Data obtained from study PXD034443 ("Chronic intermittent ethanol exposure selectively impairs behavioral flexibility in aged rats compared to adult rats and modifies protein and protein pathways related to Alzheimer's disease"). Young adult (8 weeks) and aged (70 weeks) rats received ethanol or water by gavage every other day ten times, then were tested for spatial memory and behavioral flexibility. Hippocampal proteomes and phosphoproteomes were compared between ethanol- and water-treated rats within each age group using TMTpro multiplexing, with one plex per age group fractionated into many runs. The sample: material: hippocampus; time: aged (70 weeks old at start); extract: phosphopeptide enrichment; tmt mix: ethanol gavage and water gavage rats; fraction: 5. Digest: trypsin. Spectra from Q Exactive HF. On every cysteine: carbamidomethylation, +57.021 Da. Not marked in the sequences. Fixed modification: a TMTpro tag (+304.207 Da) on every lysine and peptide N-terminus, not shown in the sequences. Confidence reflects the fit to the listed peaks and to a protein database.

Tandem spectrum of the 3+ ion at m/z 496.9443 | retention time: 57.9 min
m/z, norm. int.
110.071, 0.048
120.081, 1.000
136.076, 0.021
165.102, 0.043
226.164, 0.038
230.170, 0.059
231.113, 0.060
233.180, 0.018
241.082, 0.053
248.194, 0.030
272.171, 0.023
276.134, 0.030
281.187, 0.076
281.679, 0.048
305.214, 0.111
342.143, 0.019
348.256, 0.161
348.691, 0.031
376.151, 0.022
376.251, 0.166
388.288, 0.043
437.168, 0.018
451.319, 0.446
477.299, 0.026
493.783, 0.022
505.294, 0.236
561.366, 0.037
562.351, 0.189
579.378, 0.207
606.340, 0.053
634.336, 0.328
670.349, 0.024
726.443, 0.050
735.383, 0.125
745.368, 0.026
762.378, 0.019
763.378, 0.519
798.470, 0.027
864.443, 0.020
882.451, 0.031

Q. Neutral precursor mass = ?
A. M = (m/z − 1.00728) × 3 = 1487.811 Da.

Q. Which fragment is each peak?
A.
* 451.319 = y1 +K
* 226.164 = y1^2+
* 579.378 = y2 +Q
* 726.443 = y3 +F
* 376.251 = b1 +A
* 505.294 = b2 +E
* 634.336 = b3 +E
* 763.378 = b4 +E
* 561.366 = y2-18
* 562.351 = y2-17
* 281.679 = y2-17^2+
* 745.368 = b4-18
* 348.256 = a1
* 477.299 = a2
* 606.340 = a3
* 735.383 = a4
* 276.134 = int(FQ)
* 120.081 = imm F
* 305.214 = whole tag

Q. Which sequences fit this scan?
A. AEEEFQK
Confidence in the match: 0.99

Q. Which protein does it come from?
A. Amphiphysin (Amph, O08838), residues 169 to 175; it is shared, with other genes numbering 1.